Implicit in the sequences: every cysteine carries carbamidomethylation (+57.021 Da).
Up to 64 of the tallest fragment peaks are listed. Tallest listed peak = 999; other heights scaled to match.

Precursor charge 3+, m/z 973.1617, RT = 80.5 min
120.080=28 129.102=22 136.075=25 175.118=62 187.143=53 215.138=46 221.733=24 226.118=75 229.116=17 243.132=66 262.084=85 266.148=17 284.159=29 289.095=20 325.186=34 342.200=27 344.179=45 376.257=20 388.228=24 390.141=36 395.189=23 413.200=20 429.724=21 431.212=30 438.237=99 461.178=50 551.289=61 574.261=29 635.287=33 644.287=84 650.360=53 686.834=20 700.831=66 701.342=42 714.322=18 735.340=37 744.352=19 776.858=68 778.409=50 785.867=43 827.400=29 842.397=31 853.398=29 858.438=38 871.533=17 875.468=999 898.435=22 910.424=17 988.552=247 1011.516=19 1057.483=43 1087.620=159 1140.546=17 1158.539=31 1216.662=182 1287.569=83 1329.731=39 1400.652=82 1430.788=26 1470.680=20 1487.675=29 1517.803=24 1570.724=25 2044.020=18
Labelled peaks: {"175.118": "y1", "388.228": "y3", "551.289": "y4", "650.360": "y5", "778.409": "y6", "875.468": "y7", "438.237": "y7^2", "988.552": "y8", "1087.620": "y9", "1216.662": "y10", "1329.731": "y11", "1430.788": "y12", "1517.803": "y13", "262.084": "b2", "390.141": "b3", "461.178": "b4", "574.261": "b5", "853.398": "b8", "910.424": "b9", "1057.483": "b10", "1158.539": "b11", "1287.569": "b12", "644.287": "b12^2", "1400.652": "b13", "700.831": "b13^2", "1487.675": "b14", "744.352": "b14^2", "858.438": "y7-NH3", "429.724": "y7-NH3^2", "635.287": "b12-H2O^2", "735.340": "b14-H2O^2", "1570.724": "b15-H2O", "785.867": "b15-H2O^2", "842.397": "b16-H2O^2", "187.143": "int. TL-CO", "215.138": "int. TL", "226.118": "int. PQ", "229.116": "int. EV", "243.132": "int. EL", "289.095": "int. CQ", "325.186": "int. PQV", "342.200": "int. LEV", "344.179": "int. TEL", "431.212": "int. TELS", "120.080": "imm(F)", "136.075": "imm(Y)"}
Top hit: TCQALAAHGFTELSTLEVLPQVYNVR 0.99
Modified residues: only the fixed ones | Elemental formula: C129H205N35O40S | Mass error: -5.9 ppm | Share of listed intensity explained: 88% | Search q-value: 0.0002 | Protein: tRNA (adenine(58)-N(1))-methyltransferase catalytic subunit TRMT61A (Trmt61a, Q80XC2) | Organism: Mus musculus | Order not fixed by the main ion series: T1-C2, A6-H8, N24-V25

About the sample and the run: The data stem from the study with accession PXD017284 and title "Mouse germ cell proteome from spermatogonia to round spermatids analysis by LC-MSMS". Source species: Mus musculus. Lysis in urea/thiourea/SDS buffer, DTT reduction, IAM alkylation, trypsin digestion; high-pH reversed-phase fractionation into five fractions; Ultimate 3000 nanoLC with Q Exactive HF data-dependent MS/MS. Recorded for this sample: material: male germ cells; fraction: fraction 4. The protease used was trypsin. These are HCD spectra acquired on Q Exactive HF.